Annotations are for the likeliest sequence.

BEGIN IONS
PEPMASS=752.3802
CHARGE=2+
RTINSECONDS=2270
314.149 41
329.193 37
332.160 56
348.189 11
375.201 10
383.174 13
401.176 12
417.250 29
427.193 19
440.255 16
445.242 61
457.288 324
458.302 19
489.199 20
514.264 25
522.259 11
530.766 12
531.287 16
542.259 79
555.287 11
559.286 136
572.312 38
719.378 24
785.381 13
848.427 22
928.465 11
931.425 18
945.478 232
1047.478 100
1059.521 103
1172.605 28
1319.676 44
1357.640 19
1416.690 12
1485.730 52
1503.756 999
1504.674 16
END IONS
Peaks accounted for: y4 457.288 | y5 +D 572.312 | y6 +F 719.378 | y7 +E 848.427 | y8 +P 945.478 | y9 +N 1059.521 | y10 +L 1172.605 | y11 +F 1319.676 | b3 +PSF 332.160 | b4 +L 445.242 | b5 +N 559.286 | b7 +PE 785.381 | b9 +FD 1047.478 | b12 +PGR 1357.640 | y5-NH3 555.287 | b3-H2O 314.149 | b5-NH3 542.259 | a4 417.250 | precursor 1503.756 | internal-SFL 348.189 | internal-FLN 375.201 | internal-PEFD 489.199
Matches:
#1 PSFLNPEFDPGRK - 99%
Elemental formula: C69H102N18O20; Calculated mass: 1502.7518 Da; Matched intensity: 89%; Bonds covered: 9 of 12; Source protein: Putrescine-binding periplasmic protein (CCNA_03239, A0A0H3CBV6); Residues: 132-144; Taxon: Caulobacter vibrioides; Precursor neutral mass: 1502.746 Da; Specificity: one end was not made by the enzyme; Stretches of unproven order: P1-S2, P10-R12

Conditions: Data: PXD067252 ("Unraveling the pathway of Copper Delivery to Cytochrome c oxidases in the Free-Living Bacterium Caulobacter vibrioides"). The sample was obtained from Caulobacter vibrioides NA1000. Sample details: strain: NA1000; material: whole cells. Proteins were digested with trypsin. The instrument in this experiment was timsTOF Pro.